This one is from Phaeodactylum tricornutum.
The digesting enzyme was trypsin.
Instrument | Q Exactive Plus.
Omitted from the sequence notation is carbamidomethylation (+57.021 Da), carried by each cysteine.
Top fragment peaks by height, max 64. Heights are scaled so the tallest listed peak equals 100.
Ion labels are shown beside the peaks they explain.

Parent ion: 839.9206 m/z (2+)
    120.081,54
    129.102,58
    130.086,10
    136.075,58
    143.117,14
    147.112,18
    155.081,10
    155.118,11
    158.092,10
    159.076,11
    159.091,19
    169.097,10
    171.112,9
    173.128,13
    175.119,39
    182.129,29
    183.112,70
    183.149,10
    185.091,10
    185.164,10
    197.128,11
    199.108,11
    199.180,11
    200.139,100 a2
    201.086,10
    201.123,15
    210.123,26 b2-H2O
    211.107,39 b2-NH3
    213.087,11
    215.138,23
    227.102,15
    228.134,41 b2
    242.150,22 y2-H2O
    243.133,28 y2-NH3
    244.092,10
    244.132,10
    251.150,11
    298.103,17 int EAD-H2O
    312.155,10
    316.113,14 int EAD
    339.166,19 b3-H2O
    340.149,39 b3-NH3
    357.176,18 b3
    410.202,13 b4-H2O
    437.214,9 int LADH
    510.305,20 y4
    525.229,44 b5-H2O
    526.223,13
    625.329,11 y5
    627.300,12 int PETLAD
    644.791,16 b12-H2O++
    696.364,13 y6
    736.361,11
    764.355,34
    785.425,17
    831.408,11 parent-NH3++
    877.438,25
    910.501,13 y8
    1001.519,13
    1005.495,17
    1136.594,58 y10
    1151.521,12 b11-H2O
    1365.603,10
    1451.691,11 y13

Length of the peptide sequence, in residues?
Length: 15 residues.

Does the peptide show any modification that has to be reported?
The answer is no.

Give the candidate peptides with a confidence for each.
QVEADPETLADHIQI
Estimated confidence: 99%
Other possibilities: -

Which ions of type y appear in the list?
y4, y5, y6, y8, y10 and y13.

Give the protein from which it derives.
Helicase C-terminal domain-containing protein (PTTT1_LOCUS40865, A0A8J9X857), residues 167 to 181.

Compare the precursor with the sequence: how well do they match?
The theoretical value, m/z 839.9178, yields a relative error of +3.4 ppm.

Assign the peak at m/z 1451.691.
m/z: 1451.691 | Ion: y13 | Description: the last 13 residues (EADPETLADHIQI), charge 1+